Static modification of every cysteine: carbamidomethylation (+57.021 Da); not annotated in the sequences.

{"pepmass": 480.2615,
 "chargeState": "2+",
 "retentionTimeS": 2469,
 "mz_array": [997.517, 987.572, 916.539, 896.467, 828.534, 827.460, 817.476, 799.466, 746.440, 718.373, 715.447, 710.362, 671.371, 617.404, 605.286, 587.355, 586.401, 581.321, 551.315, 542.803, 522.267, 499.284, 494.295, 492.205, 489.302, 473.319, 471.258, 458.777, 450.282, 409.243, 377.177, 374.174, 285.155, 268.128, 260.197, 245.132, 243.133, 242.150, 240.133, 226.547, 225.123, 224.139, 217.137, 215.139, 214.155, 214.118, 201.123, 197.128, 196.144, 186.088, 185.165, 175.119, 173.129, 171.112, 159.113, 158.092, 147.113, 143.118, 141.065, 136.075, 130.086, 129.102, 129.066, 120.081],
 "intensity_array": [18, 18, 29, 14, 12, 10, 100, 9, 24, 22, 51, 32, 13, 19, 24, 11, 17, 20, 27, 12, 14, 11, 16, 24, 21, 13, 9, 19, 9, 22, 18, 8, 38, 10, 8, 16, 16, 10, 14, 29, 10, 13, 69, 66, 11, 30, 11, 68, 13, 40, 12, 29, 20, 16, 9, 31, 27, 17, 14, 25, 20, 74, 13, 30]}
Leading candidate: QLILN[Deamidated]SDR
Confidence: fairly confident, 90%
Formula: C40H70N12O15
Calculated monoisotopic mass: 958.5084 Da
Mass error: +0.1 ppm
Matched intensity: 14%
Neutral mass: 958.508 Da
Assignments:
y1-NH3: 158.09
y1: 175.12
y4: 492.21
y5: 605.29
y6: 718.37
y3: 377.18
b2-H2O: 224.14
a2: 214.16
b2-NH3: 225.12
b2: 242.15
prec-H2O 2+: 471.26

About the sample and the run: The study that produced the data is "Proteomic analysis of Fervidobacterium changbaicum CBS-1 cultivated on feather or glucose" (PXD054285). This one is from Fervidobacterium changbaicum. The sample: strain: CBS-1; genome: CP026721. Digestion protease: trypsin. The instrument was Orbitrap Exploris 480.